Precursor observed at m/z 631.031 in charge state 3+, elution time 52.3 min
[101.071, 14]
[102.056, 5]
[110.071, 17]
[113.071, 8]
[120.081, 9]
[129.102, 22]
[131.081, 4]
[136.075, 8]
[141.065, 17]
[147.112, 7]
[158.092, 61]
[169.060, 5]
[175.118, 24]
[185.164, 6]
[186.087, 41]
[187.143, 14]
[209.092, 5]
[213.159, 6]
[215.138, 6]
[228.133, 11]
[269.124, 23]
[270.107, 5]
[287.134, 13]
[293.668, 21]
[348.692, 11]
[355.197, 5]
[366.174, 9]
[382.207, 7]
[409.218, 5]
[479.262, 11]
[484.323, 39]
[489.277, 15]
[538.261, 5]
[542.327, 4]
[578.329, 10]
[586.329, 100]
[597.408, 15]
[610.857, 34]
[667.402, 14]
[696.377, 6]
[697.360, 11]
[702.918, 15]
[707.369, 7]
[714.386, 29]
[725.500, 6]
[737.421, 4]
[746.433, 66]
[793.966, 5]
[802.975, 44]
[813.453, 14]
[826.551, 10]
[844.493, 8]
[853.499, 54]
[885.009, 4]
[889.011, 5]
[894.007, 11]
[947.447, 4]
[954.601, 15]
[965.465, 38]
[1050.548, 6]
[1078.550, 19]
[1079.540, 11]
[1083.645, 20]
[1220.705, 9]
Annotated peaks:
ion	m/z
y1	175.12
y4	484.32
y5	597.41
y6	725.50
y7	826.55
y8	954.60
y9	1083.65
y9(2+)	542.33
y10	1220.71
y10(2+)	610.86
y11(2+)	667.40
y12(2+)	702.92
y13(2+)	746.43
y14(2+)	802.98
y15(2+)	853.50
y16(2+)	889.01
b2	186.09
b3	287.13
y13-H2O(2+)	737.42
y14-H2O(2+)	793.97
y15-H2O(2+)	844.49
b2-NH3	169.06
b3-H2O	269.12
b3-NH3	270.11
b4-H2O	382.21
a2	158.09
IV-CO internal	185.16
TL-CO internal	187.14
IV internal	213.16
TL internal	215.14
SALH internal	409.22
Imm-Q	101.07
Imm-E	102.06
Imm-H	110.07
Candidates:
* NATLSALHEQTKLPIVR 0.99
Mods: none; Chemical formula: C83H143N25O25; Calculated mass: 1890.0687 Da; Explained intensity: 59%; Bond coverage: 14 of 16; Protein: Dynein axonemal heavy chain 10 (DNAH10, Q8IVF4); Species: Homo sapiens; Measured neutral mass: 1890.071 Da; Residues whose order the peaks leave open: P14-V16

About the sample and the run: The specimen is from Homo sapiens. Experimental condition: material: ejaculated spermatozoa. Enzyme: trypsin. Fragmented by HCD.